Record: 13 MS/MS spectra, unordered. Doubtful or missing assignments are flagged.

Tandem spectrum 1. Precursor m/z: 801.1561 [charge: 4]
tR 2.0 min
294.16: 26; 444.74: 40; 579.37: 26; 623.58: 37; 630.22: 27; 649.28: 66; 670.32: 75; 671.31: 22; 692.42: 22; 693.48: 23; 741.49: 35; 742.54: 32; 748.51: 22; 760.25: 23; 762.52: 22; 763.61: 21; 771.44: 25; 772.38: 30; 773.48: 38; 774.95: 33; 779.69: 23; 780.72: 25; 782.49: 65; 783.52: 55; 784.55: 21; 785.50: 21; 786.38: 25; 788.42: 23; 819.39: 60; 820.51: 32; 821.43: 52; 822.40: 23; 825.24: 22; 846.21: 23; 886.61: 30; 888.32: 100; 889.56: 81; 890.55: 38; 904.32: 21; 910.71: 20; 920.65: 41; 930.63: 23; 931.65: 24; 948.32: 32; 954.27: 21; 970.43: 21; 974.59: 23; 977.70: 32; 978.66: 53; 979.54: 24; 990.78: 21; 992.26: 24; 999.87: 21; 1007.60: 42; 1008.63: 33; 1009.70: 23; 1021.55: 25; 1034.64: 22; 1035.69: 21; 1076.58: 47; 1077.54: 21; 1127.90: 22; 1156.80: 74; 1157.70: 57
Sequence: LFAPLQAM[Oxidation]PFIDGTEVDYVQEGLNQLFK isolated at M+2
Probability: 85%
Mods: oxidation on M8
Fragment assignments:
ion	m/z
y2	294.16
y5	649.28
b6	670.32
b6 13C	671.31
b7	741.49
b14++	760.25
y6	762.52
y7	819.39
y7 13C	820.51
b8	888.32
y16++	920.65
b17++	931.65
y8	948.32
y17++	977.70
y18++	1034.64
y9	1076.58
y9 13C	1077.54
y20++	1156.80

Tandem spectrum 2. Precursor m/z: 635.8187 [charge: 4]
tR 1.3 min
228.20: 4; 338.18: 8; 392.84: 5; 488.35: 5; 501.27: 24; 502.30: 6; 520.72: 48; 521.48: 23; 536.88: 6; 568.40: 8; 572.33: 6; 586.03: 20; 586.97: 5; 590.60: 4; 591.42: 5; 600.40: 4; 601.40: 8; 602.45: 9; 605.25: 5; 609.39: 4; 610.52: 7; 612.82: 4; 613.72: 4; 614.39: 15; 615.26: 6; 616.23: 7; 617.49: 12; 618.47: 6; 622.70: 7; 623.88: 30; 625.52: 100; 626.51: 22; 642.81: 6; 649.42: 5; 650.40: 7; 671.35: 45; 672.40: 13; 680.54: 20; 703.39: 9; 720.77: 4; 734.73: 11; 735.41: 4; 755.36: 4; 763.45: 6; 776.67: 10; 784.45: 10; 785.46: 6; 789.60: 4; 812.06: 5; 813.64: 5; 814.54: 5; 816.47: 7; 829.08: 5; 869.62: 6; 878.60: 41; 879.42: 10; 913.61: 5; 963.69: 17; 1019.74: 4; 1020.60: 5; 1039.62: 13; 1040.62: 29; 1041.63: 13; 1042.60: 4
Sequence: IVGSPDLKPETSESWELGLYYR isolated at M+1
Probability: 90%
Mods: none
Fragment assignments:
ion	m/z
y2	338.18
y3	501.27
y3 13C	502.30
b12++	612.82
y4	614.39
y4 13C	615.26
y5	671.35
y5 13C	672.40
y20+++	776.67
y6	784.45
y6 13C	785.46
b16++	878.60
y7	913.61
b18++	963.69

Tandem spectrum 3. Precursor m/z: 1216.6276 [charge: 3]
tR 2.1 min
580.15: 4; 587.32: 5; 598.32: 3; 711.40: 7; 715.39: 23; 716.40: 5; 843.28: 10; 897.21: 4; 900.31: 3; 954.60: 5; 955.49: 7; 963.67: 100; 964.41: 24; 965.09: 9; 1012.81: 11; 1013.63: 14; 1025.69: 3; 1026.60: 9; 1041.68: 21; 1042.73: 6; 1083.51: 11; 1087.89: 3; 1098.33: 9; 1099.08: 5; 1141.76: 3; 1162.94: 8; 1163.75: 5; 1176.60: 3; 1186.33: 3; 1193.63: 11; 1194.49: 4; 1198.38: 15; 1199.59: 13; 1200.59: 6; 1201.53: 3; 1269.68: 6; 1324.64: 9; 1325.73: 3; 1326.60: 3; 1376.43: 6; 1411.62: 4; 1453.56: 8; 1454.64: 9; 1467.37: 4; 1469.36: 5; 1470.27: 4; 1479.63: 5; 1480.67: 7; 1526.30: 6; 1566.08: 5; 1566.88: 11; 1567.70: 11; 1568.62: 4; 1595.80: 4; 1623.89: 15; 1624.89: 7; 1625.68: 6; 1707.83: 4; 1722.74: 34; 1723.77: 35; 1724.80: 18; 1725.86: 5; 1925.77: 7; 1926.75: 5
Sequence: [Acetyl]-IIDTLIDAGADALELGVPFSDPLADGPTIQNANLR
Probability: 85%
Mods: acetylation on the N-terminus; Precursor mass error: -3.3 ppm
Fragment assignments:
ion	m/z
y5	587.32
b5	598.32
b6	711.40
y6	715.39
y6 13C	716.40
y18++	963.67
y19++	1012.81
b10	1025.69
y9	1026.60
y20++	1041.68
y10	1083.51
y21++	1098.33
y22++	1162.94
b12-H2O	1193.63
b12-H2O 13C	1194.49
y11	1198.38
y12	1269.68
b13	1324.64
b13 13C	1325.73
y27++	1376.43
y28++	1411.62
b14	1453.56
b14 13C	1454.64
b29++	1467.37
y29++	1469.36
y14	1479.63
b15	1566.88
b15 13C	1567.70
a16	1595.80
b16 or b32++	1623.89
b17	1722.74
b17 13C	1723.77
y18	1925.77
y18 13C	1926.75

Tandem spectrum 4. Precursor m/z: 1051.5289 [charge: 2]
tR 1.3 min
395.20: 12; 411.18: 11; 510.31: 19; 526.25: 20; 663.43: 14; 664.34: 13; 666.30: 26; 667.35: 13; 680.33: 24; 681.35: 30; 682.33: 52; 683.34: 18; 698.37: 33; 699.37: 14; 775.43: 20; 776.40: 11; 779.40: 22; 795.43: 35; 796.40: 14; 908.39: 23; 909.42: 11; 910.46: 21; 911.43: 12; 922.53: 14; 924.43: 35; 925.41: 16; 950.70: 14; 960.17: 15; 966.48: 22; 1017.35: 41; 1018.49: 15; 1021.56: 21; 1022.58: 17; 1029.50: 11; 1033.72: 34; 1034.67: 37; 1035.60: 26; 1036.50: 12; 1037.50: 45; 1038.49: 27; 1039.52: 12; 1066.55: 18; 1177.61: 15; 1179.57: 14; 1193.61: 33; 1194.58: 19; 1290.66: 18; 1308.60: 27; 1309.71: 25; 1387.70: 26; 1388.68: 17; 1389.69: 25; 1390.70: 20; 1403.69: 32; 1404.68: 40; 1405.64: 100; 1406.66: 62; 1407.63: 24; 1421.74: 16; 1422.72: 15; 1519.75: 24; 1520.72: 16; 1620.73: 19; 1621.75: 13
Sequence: unknown

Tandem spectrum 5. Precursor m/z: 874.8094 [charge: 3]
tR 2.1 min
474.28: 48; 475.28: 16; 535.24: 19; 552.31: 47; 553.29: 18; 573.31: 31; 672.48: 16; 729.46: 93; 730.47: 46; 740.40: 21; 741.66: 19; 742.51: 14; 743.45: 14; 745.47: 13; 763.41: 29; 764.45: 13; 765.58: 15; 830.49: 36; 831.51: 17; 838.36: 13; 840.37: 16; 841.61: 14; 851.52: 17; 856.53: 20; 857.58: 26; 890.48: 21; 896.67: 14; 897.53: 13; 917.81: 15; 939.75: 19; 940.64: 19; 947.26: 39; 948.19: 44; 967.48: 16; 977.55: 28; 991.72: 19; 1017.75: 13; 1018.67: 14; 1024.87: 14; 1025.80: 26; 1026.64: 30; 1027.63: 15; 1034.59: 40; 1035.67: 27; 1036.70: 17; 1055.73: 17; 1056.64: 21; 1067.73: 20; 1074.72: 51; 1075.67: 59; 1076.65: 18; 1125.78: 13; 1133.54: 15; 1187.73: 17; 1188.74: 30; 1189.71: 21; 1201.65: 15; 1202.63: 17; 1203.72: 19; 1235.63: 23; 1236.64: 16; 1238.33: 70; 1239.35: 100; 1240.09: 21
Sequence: LGANPVPLQLAIGAEEAFTGVVDLVK isolated at M+1
Probability: 75%
Alternative assignments: LGAN[Deamidated]PVPLQLAIGAEEAFTGVVDLVK (15%)
Fragment assignments for the leading candidate:
ion	m/z
y4	474.28
y4 13C	475.28
b6-NH3	535.24
b6	552.31
b6 13C	553.29
y5	573.31
y6	672.48
y7	729.46
y7 13C	730.47
y8	830.49
y8 13C	831.51
b9	890.48
b18++	896.67
b19++	947.26
y9	977.55
b11-H2O	1056.64
b22++ or b11	1074.72
y22++	1133.54
b12	1187.73
b24++	1188.74
b25++	1238.33

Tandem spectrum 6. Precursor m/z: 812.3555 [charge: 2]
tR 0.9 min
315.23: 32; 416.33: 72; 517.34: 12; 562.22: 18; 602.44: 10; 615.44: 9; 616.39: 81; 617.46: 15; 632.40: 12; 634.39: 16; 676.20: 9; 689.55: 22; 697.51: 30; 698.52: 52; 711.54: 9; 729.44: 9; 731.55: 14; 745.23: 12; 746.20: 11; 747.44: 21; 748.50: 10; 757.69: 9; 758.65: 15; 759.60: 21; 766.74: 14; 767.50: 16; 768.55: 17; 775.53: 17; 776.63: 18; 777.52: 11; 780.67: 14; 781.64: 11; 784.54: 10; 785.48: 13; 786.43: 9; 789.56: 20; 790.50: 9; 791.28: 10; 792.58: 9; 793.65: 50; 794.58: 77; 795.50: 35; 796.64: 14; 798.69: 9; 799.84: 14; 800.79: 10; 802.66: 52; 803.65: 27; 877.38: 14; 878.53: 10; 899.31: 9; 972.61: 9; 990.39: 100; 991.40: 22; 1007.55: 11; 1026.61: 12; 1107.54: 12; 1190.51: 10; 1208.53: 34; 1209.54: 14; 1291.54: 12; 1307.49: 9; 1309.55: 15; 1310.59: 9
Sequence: DIC[Carbamidomethyl]QC[Carbamidomethyl]EALW[Dioxidation]TPAK
Probability: 90%
Mods: carbamidomethylation on C3, carbamidomethylation on C5 and dioxidation on W9; Precursor mass error: -6.4 ppm
Fragment assignments:
ion	m/z
y3	315.23
y4	416.33
b4	517.34
y5-H2O	616.39
y5-H2O 13C	617.46
y5	634.39
y11++	698.52
y6-H2O	729.44
y6	747.44
y6 13C	748.50
b7	877.38
b7 13C	878.53
b8	990.39
b8 13C	991.40
y9	1107.54
b9-H2O	1190.51
b9	1208.53
b9 13C	1209.54
b10-H2O	1291.54
b10	1309.55
b10 13C	1310.59

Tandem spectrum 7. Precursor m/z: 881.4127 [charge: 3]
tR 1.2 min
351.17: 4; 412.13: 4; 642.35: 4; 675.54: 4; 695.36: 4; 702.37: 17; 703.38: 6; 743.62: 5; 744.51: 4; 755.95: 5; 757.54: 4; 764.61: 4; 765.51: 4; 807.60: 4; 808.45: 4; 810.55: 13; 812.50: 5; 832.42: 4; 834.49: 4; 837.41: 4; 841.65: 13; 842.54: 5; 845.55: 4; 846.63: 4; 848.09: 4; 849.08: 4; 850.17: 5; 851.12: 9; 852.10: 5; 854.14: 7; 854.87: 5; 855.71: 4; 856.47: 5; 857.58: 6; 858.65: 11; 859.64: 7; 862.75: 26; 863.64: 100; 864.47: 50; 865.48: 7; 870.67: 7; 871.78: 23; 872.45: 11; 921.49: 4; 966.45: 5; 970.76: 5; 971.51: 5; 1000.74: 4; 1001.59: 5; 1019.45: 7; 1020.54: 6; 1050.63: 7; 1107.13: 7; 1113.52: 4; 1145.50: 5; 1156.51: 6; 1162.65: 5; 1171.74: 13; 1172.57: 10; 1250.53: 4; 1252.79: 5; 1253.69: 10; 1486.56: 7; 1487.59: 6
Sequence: HYEIVFMVHPDQ[Deamidated]SEQVPGMIER
Probability: 90%
Alternative assignments: HYEIVFMVHPDQSEQ[Deamidated]VPGMIER (5%)
Mods: deamidation on Q12; Precursor mass error: -5.4 ppm
Fragment assignments for the leading candidate:
ion	m/z
b3-H2O	412.13
b5	642.35
y12++	695.36
y6	702.37
y6 13C	703.38
y14++	812.50
b14++	857.58
b15++	921.49
y18++	1050.63
y19++	1107.13
b19++	1113.52
y10	1145.50
b9	1156.51
y20++	1171.74
y13	1486.56
y13 13C	1487.59

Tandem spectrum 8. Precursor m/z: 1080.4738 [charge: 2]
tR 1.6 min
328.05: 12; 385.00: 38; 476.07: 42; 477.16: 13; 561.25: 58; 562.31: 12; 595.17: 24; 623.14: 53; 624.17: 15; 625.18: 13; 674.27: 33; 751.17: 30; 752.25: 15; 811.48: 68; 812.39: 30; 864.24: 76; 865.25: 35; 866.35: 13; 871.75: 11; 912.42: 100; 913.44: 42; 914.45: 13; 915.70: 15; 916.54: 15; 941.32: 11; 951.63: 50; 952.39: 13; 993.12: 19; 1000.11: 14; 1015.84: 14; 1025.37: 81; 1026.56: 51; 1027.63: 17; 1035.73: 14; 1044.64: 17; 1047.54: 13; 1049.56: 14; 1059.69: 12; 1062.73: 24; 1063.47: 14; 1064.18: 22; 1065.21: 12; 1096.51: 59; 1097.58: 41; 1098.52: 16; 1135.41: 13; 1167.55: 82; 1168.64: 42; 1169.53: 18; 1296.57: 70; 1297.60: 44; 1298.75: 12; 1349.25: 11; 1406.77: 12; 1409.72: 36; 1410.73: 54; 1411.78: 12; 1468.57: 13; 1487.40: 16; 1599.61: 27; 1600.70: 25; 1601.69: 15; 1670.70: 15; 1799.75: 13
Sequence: C[Pyro-carbamidomethyl]DC[Carbamidomethyl]GFQLEAALTHIAEEGR
Probability: 75%
Fragment assignments:
ion	m/z
b4	476.07
b4 13C	477.16
y5	561.25
y5 13C	562.31
a5	595.17
b5	623.14
b5 13C	624.17
y6	674.27
b6	751.17
b6 13C	752.25
y7	811.48
y7 13C	812.39
b7	864.24
b7 13C	865.25
y8	912.42
y8 13C	913.44
y17++	951.63
y18-H2O++	1000.11
y9	1025.37
y9 13C	1026.56
y10	1096.51
y10 13C	1097.58
b10	1135.41
y11	1167.55
y11 13C	1168.64
y12	1296.57
y12 13C	1297.60
y13	1409.72
b13-H2O	1468.57
b14	1599.61
b14 13C	1600.70
b15	1670.70
b16	1799.75

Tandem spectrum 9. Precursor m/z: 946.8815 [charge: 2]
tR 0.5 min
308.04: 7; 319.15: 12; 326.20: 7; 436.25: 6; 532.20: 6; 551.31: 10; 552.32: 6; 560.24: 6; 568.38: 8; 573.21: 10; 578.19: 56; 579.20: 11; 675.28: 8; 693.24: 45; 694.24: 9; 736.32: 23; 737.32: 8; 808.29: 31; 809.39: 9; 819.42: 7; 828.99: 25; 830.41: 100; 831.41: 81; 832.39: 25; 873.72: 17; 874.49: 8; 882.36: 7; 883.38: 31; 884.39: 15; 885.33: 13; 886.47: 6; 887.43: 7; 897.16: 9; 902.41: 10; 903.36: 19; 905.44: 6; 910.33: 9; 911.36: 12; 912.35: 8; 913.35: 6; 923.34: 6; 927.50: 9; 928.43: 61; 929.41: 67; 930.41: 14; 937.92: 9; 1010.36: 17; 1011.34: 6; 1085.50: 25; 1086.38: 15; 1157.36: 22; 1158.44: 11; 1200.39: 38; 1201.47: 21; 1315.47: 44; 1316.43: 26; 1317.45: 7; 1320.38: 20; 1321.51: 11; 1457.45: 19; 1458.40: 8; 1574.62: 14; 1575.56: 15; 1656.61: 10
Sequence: VHAQHYFSDDN[Deamidated]GSDGDK
Probability: 99%
Mods: deamidation on N11; Precursor mass error: -6.6 ppm
Fragment assignments:
ion	m/z
b3	308.04
y3	319.15
b4	436.25
y6-H2O	560.24
b5	573.21
y6	578.19
y7-H2O	675.28
y7	693.24
y7 13C	694.24
b6	736.32
b6 13C	737.32
y8	808.29
y8 13C	809.39
y15++	828.99
b7	883.38
b7 13C	884.39
y9-H2O	905.44
y9	923.34
precursor-H2O++	937.92
y10	1010.36
y10 13C	1011.34
b9	1085.50
b9 13C	1086.38
y11	1157.36
y11 13C	1158.44
b10	1200.39
b10 13C	1201.47
b11	1315.47
b11 13C	1316.43
y12	1320.38
y12 13C	1321.51
y13	1457.45
y13 13C	1458.40
b14	1574.62
b14 13C	1575.56
y15	1656.61

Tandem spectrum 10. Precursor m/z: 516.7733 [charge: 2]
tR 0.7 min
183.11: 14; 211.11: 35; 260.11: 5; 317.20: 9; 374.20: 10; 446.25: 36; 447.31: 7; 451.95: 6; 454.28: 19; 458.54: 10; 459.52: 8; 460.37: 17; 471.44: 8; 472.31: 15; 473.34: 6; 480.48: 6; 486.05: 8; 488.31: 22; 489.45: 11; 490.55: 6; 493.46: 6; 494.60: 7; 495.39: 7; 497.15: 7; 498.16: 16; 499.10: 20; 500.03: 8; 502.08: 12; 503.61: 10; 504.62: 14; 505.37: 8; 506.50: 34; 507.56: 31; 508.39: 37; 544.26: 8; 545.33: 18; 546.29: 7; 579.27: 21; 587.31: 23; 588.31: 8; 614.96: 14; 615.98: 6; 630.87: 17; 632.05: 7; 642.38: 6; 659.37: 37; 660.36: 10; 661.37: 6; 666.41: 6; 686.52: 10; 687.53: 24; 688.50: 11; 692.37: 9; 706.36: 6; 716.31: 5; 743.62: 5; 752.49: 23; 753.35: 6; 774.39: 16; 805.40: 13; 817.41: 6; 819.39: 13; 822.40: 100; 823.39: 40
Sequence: [Delta:H(2)C(2)]-IAYNVEAAR
Probability: 80%
Fragment assignments:
ion	m/z
a2	183.11
b2	211.11
y3	317.20
b3	374.20
y4	446.25
b4	488.31
y5	545.33
y5 13C	546.29
b5	587.31
b5 13C	588.31
y6-NH3	642.38
y6	659.37
y6 13C	660.36
b6	716.31
y7-NH3	805.40
y7	822.40
y7 13C	823.39

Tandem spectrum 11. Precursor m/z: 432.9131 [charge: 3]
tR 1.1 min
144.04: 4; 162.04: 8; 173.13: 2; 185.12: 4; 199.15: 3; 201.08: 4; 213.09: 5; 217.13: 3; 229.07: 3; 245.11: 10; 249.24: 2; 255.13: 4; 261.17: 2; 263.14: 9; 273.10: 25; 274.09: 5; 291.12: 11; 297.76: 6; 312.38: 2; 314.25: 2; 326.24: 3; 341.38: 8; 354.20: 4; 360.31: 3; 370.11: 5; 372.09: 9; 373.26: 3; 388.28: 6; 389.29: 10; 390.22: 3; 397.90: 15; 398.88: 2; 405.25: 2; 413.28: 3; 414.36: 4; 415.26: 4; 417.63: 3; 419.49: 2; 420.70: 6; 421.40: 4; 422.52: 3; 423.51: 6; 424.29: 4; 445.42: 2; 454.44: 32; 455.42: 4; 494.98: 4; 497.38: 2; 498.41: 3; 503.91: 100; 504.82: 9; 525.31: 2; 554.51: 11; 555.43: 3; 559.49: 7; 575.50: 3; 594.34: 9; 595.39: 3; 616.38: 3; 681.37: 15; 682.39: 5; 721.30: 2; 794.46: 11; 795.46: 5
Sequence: [Acetyl]-FTVLISPHVNK
Probability: 80%
Fragment assignments:
ion	m/z
y2	261.17
a2	263.14
b2-H2O	273.10
b2	291.12
y3	360.31
b3-H2O	372.09
b3-H2O 13C	373.26
y7++	397.90
y8++	454.44
y4	497.38
y9++	503.91
y10++	554.51
y5	594.34
y5 13C	595.39
b5	616.38
y6	681.37
y6 13C	682.39
y7	794.46
y7 13C	795.46

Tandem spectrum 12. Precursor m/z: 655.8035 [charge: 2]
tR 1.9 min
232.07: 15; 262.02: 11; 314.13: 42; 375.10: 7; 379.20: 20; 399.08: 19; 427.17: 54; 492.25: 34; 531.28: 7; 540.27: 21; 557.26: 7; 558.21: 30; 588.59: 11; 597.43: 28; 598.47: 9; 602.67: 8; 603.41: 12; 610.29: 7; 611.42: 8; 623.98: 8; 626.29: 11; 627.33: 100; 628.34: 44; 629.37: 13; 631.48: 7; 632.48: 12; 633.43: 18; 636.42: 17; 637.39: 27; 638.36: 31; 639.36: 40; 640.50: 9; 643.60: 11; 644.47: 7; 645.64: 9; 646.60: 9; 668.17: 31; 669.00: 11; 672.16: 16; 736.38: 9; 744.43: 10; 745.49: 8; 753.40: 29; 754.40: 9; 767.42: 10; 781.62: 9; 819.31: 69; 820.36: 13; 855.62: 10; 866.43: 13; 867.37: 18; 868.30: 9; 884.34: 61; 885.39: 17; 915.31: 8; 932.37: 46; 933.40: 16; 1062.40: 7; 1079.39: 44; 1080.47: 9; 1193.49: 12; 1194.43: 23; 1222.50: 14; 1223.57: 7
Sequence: [Delta:H(2)C(2)]-DGDIMNFLFNV
Probability: 90%
Mods: an acetaldehyde adduct on the N-terminus; Precursor mass error: -6.7 ppm
Fragment assignments:
ion	m/z
y2	232.07
b3	314.13
y3	379.20
a4	399.08
b4	427.17
y4	492.25
b5-H2O	540.27
b5	558.21
y5	639.36
y5 13C	640.50
b6	672.16
y6-NH3	736.38
y6	753.40
y6 13C	754.40
b7	819.31
b7 13C	820.36
y7-H2O	866.43
y7-NH3	867.37
y7-NH3 13C	868.30
y7	884.34
y7 13C	885.39
b8-NH3	915.31
b8	932.37
b8 13C	933.40
b9-NH3	1062.40
b9	1079.39
b9 13C	1080.47
b10	1193.49

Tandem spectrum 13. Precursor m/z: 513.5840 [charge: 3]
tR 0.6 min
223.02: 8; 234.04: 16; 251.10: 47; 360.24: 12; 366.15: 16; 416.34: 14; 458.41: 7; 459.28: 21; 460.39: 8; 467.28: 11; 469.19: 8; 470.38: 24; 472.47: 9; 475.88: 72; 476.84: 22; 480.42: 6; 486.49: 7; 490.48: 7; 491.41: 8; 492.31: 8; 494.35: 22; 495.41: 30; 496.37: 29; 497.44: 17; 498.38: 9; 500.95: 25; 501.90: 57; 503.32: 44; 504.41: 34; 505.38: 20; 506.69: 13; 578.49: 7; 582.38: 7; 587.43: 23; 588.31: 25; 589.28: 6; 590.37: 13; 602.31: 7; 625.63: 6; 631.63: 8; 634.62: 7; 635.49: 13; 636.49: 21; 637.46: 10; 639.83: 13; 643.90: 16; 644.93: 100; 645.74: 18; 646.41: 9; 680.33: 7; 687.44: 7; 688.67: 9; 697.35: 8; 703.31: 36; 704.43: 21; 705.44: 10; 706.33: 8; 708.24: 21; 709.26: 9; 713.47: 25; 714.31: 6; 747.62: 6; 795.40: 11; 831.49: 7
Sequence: none found

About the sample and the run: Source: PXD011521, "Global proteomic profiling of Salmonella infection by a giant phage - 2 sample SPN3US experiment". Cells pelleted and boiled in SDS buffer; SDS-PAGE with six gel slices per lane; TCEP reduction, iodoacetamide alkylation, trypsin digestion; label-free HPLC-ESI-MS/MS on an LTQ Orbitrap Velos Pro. The peptides come from proteins digested with trypsin. The mass spectrometer used for acquisition was LTQ Orbitrap Velos. Fragment masses are of low resolution, good to about 0.5 m/z.